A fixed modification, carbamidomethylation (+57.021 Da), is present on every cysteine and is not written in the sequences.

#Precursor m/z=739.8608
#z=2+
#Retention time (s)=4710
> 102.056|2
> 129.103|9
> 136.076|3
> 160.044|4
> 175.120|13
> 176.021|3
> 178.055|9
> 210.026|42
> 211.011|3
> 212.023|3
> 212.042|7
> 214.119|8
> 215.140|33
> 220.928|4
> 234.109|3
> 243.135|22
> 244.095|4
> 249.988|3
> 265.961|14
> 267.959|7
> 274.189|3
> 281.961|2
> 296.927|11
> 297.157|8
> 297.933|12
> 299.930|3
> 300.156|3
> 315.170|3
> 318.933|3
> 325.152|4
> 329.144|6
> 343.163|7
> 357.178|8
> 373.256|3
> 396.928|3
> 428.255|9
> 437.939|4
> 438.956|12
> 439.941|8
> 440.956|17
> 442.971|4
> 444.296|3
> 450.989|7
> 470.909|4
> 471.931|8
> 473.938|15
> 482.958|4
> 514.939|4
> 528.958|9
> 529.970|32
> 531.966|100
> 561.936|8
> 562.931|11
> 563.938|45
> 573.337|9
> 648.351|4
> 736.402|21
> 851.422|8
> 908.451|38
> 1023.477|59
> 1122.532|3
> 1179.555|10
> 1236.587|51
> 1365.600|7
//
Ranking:
#1 IEGGVDGDYEAVVR, 99%
Modifications: none; Molecular formula: C63H99N17O24; Calculated mass: 1477.7049 Da; Bond coverage: 12 of 13; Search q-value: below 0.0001; Measured neutral mass: 1477.707 Da; Stretches of unproven order: I1-E2
Identified fragments: {"175.120": "y1", "274.189": "y2", "373.256": "y3", "444.296": "y4", "573.337": "y5", "736.402": "y6", "851.422": "y7", "908.451": "y8", "1023.477": "y9", "1179.555": "y11", "1236.587": "y12", "243.135": "b2", "300.156": "b3", "357.178": "b4", "215.140": "a2", "214.119": "internal GGV", "244.095": "internal EGG", "343.163": "internal EGGV", "102.056": "imm. E", "136.076": "imm. Y"}

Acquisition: Digestion of the proteins employed trypsin. The instrument was Q Exactive.